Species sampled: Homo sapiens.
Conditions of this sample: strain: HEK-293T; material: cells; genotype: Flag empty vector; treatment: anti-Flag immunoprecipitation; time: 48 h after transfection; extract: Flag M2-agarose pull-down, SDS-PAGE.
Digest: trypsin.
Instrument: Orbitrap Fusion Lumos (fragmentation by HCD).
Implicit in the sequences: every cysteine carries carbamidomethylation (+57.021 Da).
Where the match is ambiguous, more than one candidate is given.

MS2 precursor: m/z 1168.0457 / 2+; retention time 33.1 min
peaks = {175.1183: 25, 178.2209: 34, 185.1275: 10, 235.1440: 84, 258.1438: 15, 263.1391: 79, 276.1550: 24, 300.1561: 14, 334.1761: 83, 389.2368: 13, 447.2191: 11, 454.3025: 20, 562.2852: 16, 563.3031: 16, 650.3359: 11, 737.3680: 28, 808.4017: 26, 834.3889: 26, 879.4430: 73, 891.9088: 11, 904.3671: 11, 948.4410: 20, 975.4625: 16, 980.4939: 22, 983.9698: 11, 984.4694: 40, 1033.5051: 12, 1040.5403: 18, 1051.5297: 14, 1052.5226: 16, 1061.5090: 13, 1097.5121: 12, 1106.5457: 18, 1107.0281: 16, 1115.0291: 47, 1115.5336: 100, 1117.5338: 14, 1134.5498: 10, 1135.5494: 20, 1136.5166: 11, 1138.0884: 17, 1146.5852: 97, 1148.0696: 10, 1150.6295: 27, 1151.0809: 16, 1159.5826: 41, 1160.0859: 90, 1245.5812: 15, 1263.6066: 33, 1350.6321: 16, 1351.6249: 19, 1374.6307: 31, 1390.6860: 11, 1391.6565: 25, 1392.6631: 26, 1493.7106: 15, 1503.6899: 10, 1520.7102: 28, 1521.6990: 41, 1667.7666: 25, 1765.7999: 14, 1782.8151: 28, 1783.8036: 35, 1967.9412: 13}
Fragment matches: y2 (276.1550); y3 (389.2368); y5 (563.3031); y6 (650.3359); y7 (737.3680); y8 (808.4017); b2 (263.1391); b3 (334.1761); b5 (562.2852); y2-H2O (258.1438); y13-H2O (1351.6249); b8-H2O (948.4410); a2 (235.1440); ALD internal (300.1561)
Peptide call: YVALDFEQEMAMVASSSSLEK 0.90
PTMs: none; Elemental formula: C101H159N23O36S2; Error: +0.4 ppm; Matched intensity: 26%; Taxon: Homo sapiens; Measured neutral mass: 2334.077 Da; Termini: one end was not made by the enzyme